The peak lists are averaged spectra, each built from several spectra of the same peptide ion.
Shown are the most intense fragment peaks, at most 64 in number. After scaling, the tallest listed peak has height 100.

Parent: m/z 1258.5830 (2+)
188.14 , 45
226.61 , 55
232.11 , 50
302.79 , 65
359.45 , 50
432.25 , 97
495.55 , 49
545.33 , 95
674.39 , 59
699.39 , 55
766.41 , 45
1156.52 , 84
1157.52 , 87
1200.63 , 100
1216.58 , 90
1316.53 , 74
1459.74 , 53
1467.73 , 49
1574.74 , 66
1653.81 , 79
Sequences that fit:
- C[+57.0215]VGC[+57.0215]LLC[+57.0215]GHVC[+57.0215]PVGC[+57.0215]IELGEVK (0.90)
Molecular formula: C104H174N30O32S5; Theoretical neutral mass: 2515.1514 Da; Backbone bonds with an ion: 7 of 21; Protein match: NAD-dependent dihydropyrimidine dehydrogenase subunit PreA (preA, P25889); Order not shown by the fragments: C1-C7, G8-H9, P12-I16, G19-K22
What each peak is: y11 = 1200.63, y4 = 432.25, y5 = 545.33, b10 M+1 = 1157.52, b10 = 1156.52, y15 = 1653.81, b11 = 1316.53, y6 = 674.39, y13 = 1459.74, a2 = 232.11

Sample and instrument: Taxonomy: Escherichia coli. Dissociation method: HCD.